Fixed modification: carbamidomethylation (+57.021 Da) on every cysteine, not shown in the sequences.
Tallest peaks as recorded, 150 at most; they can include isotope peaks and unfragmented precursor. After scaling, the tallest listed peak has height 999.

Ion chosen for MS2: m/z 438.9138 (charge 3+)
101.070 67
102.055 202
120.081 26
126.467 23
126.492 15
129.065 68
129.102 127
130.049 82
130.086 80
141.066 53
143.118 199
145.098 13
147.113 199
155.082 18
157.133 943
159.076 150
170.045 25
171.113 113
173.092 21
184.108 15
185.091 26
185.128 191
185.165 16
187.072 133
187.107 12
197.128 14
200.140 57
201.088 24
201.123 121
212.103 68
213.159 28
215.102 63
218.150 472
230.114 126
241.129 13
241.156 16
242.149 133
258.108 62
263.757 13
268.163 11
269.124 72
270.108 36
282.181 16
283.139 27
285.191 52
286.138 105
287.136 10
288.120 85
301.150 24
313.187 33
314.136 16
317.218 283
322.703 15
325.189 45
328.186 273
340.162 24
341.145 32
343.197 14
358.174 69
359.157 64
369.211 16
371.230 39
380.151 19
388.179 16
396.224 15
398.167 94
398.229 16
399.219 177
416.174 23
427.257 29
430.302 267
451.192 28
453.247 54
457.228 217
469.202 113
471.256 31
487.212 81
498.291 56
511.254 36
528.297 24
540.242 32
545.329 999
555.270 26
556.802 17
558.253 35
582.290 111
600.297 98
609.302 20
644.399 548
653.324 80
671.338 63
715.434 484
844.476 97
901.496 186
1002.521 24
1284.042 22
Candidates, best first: {"AIGATGEAVDLVAK": "very high"}
Monoisotopic mass: 1313.7191 Da
Mass error: +0.4 ppm
Share of listed intensity explained: 82%
Measured neutral mass: 1313.720 Da
Stretches of unproven order: A1-I2
Matched peaks:
* 545.33 = y5
* 157.13 = a2
* 644.40 = y6
* 715.43 = y7
* 218.15 = y2
* 317.22 = y3
* 328.19 = internal-VDL
* 430.30 = y4
* 102.06 = immonium E
* 143.12 = internal-IG-CO
* 147.11 = y1
* 185.13 = b2
* 901.50 = y9
* 159.08 = internal-TG
* 187.07 = internal-GE
* 242.15 = b3
* 129.10 = y1-H2O
* 230.11 = internal-GAT
* 201.12 = y2-NH3
* 171.11 = internal-IG
* 582.29 = b7-H2O
* 286.14 = internal-AVD
* 600.30 = b7
* 844.48 = y8
* 288.12 = internal-TGE
* 653.32 = b8-H2O
* 130.09 = y1-NH3
* 129.07 = internal-GA
* 212.10 = internal-GAT-H2O
* 101.07 = internal-GA-CO
* 359.16 = internal-ATGE
* 215.10 = internal-VD
* 671.34 = b8
* 258.11 = internal-GEA
* 200.14 = y2-H2O
* 453.25 = b6-H2O
* 141.07 = internal-TG-H2O
* 285.19 = a4
* 270.11 = internal-TGE-H2O
* 313.19 = b4
* 471.26 = b6
* 427.26 = internal-VDLV
* 213.16 = internal-LV
* 528.30 = y5-NH3
* 201.09 = internal-EA
* 173.09 = internal-AT
* 155.08 = internal-AT-H2O
* 556.80 = y12-H2O++
* 185.17 = internal-LV-CO
* 396.22 = b5-H2O
* 322.70 = y6++
* 343.20 = internal-IGAT
* 145.10 = internal-AT-CO
* 187.11 = internal-VD-CO
* 287.14 = internal-GATG

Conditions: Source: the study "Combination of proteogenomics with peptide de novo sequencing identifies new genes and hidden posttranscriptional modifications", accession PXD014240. In terms of species, the sample is from Sordaria macrospora. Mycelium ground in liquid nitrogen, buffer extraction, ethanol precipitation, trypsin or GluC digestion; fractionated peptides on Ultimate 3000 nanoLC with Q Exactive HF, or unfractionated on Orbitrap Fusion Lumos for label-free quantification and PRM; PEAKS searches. Digestion of the proteins employed trypsin.